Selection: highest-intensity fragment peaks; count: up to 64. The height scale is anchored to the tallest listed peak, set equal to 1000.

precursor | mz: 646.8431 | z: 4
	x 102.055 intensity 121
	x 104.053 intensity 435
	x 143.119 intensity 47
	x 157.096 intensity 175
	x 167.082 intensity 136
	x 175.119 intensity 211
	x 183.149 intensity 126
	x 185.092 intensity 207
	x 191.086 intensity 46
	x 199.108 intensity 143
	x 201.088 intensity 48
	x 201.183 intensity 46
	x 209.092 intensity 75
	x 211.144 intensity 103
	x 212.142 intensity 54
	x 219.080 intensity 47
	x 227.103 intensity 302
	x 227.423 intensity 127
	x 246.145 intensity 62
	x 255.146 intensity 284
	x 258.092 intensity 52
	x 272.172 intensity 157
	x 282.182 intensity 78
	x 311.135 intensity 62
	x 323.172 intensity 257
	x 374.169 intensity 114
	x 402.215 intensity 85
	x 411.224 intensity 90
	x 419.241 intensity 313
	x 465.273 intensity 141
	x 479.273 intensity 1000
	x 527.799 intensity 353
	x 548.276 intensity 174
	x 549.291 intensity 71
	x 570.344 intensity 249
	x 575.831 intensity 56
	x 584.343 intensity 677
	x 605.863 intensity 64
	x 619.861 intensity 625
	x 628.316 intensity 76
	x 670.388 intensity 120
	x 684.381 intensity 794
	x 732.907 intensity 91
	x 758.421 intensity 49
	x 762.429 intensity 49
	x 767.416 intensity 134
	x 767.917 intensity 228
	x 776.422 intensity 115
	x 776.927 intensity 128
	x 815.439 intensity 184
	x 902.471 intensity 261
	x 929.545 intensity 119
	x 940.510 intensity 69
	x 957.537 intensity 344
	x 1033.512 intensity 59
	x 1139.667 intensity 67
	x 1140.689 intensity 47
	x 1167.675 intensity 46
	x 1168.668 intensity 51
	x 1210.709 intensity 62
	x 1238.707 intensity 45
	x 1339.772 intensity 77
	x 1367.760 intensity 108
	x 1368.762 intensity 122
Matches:
* [+304.2054]-SRPSPQPLAEPSMSGLPEFPR, 0.99
Formula: C107[13C]7H182N31[15N]O34S
Mass error: +0.4 ppm
Matched intensity: 86%
Precursor neutral mass: 2583.343 Da
What each peak is:
	x 102.055 intensity 121 ann immonium E
	x 104.053 intensity 435 ann immonium M
	x 143.119 intensity 47 ann ?
	x 157.096 intensity 175 ann int(PS-CO)
	x 167.082 intensity 136 ann int(PS-H2O)
	x 175.119 intensity 211 ann y1
	x 183.149 intensity 126 ann int(PL-CO)
	x 185.092 intensity 207 ann int(PS)
	x 191.086 intensity 46 ann int(SM-CO)
	x 199.108 intensity 143 ann int(EP-CO)
	x 201.088 intensity 48 ann int(AE)
	x 201.183 intensity 46 ann ?
	x 209.092 intensity 75 ann int(EP-H2O)
	x 211.144 intensity 103 ann int(PL)
	x 212.142 intensity 54 ann ?
	x 219.080 intensity 47 ann int(SM)
	x 227.103 intensity 302 ann int(EP)
	x 227.423 intensity 127 ann ?
	x 246.145 intensity 62 ann ?
	x 255.146 intensity 284 ann y2-NH3
	x 258.092 intensity 52 ann ?
	x 272.172 intensity 157 ann y2
	x 282.182 intensity 78 ann int(PLA)
	x 311.135 intensity 62 ann ?
	x 323.172 intensity 257 ann y5 2+
	x 374.169 intensity 114 ann int(PEF)
	x 402.215 intensity 85 ann y3-NH3
	x 411.224 intensity 90 ann int(PLAE)
	x 419.241 intensity 313 ann y3
	x 465.273 intensity 141 ann ?
	x 479.273 intensity 1000 ann b6 2+
	x 527.799 intensity 353 ann b7 2+
	x 548.276 intensity 174 ann y4
	x 549.291 intensity 71 ann ?
	x 570.344 intensity 249 ann ?
	x 575.831 intensity 56 ann b8-NH3 2+
	x 584.343 intensity 677 ann b8 2+
	x 605.863 intensity 64 ann ?
	x 619.861 intensity 625 ann b9 2+
	x 628.316 intensity 76 ann ?
	x 670.388 intensity 120 ann ?
	x 684.381 intensity 794 ann b10 2+
	x 732.907 intensity 91 ann b11 2+
	x 758.421 intensity 49 ann y6
	x 762.429 intensity 49 ann ?
	x 767.416 intensity 134 ann b12-H2O 2+
	x 767.917 intensity 228 ann b12-NH3 2+
	x 776.422 intensity 115 ann b12 2+
	x 776.927 intensity 128 ann b12 2+ M+1
	x 815.439 intensity 184 ann y7
	x 902.471 intensity 261 ann y8
	x 929.545 intensity 119 ann a6
	x 940.510 intensity 69 ann b6-NH3
	x 957.537 intensity 344 ann b6
	x 1033.512 intensity 59 ann y9
	x 1139.667 intensity 67 ann ?
	x 1140.689 intensity 47 ann ?
	x 1167.675 intensity 46 ann b8
	x 1168.668 intensity 51 ann ?
	x 1210.709 intensity 62 ann ?
	x 1238.707 intensity 45 ann b9
	x 1339.772 intensity 77 ann ?
	x 1367.760 intensity 108 ann b10
	x 1368.762 intensity 122 ann b10 M+1

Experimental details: Derived from Capra hircus. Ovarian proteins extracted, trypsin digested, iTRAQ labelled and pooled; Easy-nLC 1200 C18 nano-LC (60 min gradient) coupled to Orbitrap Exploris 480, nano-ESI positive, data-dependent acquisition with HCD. The sample: strain: Anhui white goat; material: ovary; itraq mix: prepubertal and pubertal ovaries. Proteolysis was carried out with trypsin.